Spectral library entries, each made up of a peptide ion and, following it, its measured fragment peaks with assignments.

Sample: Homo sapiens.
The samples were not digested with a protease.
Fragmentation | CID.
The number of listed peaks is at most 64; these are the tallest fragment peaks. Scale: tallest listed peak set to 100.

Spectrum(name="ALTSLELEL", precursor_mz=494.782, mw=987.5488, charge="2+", mz=np.array([615.335, 374.228, 857.461, 477.263, 503.272, 373.245, 728.420, 243.134, 419.717, 839.452, 468.283, 773.482, 428.761, 597.325, 428.723, 486.769, 455.323, 473.208, 533.272, 476.772, 486.265, 416.251, 613.321, 772.477, 573.307, 856.445, 856.490, 710.410, 477.188, 261.145, 215.139, 286.176, 371.228, 187.144, 703.388, 477.233, 871.473, 433.235, 376.223, 598.365, 242.150, 450.272, 415.255, 473.327, 442.240, 804.435, 464.255, 725.344, 751.397, 428.260, 675.870, 463.265, 795.421, 327.202, 411.223, 800.438, 455.249, 283.175, 458.297, 702.442, 472.325, 436.239, 389.210, 239.149]), intensity=np.array([100, 64, 46, 38, 25, 21, 20, 19, 19, 18, 18, 16, 15, 13, 13, 12, 11, 11, 10, 8, 8, 8, 8, 7, 7, 7, 7, 6, 6, 6, 6, 6, 5, 5, 5, 5, 5, 5, 5, 5, 5, 5, 5, 5, 5, 5, 5, 5, 4, 4, 4, 4, 4, 4, 4, 4, 4, 4, 4, 4, 4, 3, 3, 3]), ann=["b6", "y3", "b8", "", "y4", "", "b7", "y2-H2O", "", "b8-H2O", "b5-H2O", "", "", "b6-H2O", "", "", "", "", "", "", "precursor-NH3(2+)", "", "", "", "", "", "", "b7-H2O", "", "y2", "", "b3", "", "", "y6", "", "", "", "", "", "", "", "int LTSL", "", "", "y7", "", "", "", "", "", "", "", "", "", "", "", "", "", "", "", "", "", ""])
Match confidence: 99%